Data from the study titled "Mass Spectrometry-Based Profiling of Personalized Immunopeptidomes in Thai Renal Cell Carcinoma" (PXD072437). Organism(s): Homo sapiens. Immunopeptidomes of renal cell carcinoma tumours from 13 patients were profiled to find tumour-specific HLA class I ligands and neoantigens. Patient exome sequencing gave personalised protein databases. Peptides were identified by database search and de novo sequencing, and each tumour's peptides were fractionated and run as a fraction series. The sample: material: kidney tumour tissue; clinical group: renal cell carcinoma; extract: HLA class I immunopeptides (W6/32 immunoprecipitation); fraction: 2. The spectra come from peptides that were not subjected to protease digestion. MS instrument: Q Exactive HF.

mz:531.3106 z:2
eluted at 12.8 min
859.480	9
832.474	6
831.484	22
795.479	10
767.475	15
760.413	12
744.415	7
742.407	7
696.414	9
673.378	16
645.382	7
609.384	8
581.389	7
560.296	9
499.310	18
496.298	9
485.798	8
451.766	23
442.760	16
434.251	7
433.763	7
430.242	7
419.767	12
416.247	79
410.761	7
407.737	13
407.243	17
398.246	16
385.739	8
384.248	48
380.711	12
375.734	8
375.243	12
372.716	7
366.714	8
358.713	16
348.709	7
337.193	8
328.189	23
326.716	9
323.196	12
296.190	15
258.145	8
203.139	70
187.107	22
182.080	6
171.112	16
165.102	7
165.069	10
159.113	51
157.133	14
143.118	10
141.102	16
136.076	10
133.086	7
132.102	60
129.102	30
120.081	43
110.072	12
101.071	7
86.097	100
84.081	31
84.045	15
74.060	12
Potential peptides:
#1 M[Oxidation]QRKLSVAL - 0.80
#2 M[Oxidation]QRKLSVAI - 0.20
Leucine and isoleucine cannot be told apart here.
Neutral mass: 1060.607 Da
Assigned peaks, taking the likeliest candidate:
132.102: y1
203.139: y2
560.296: b4
673.378: b5
337.193: b5++
760.413: b6
380.711: b6++
859.480: b7
430.242: b7++
496.298: b4-CH4SO
609.384: b5-CH4SO
328.189: b5-H2O++
696.414: b6-CH4SO
742.407: b6-H2O
795.479: b7-CH4SO
645.382: a5
831.484: a7
499.310: prec-CH4SO++
258.145: int SVA
84.045: Imm-Q-NH3
84.081: Imm-K-NH3
86.097: Imm-L/I
101.071: Imm-Q